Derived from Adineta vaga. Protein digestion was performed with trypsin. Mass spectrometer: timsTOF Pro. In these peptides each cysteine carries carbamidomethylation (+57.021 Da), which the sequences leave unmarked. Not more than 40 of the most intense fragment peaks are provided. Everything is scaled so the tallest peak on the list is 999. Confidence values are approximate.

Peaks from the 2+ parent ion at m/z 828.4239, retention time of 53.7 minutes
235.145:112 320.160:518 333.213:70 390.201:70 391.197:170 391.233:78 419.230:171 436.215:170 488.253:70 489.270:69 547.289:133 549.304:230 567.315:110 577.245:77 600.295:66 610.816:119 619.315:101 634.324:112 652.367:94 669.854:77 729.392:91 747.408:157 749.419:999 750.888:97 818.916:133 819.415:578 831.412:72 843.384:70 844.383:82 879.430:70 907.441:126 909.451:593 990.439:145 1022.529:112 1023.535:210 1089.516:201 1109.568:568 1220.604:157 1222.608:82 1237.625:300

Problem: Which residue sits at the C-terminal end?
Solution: Lysine, written K.

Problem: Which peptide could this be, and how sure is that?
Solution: GVYVQSLCPGYVVSK
Assignment confidence: secure

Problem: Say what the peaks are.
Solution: 749.42 -> y7 | 909.45 -> y8 | 819.42 -> parent-H2O^2 | 1109.57 -> y10 | 320.16 -> b3 | 1237.63 -> y11 | 419.23 -> b4 | 391.20 -> internal YVQ | 747.41 -> b7 | 1220.60 -> y11-NH3 | 547.29 -> b5 | 907.44 -> b8 | 634.32 -> b6 | 1022.53 -> y9 | 619.32 -> y11^2 | 652.37 -> y6 | 729.39 -> b7-H2O | 391.23 -> a4 | 333.21 -> y3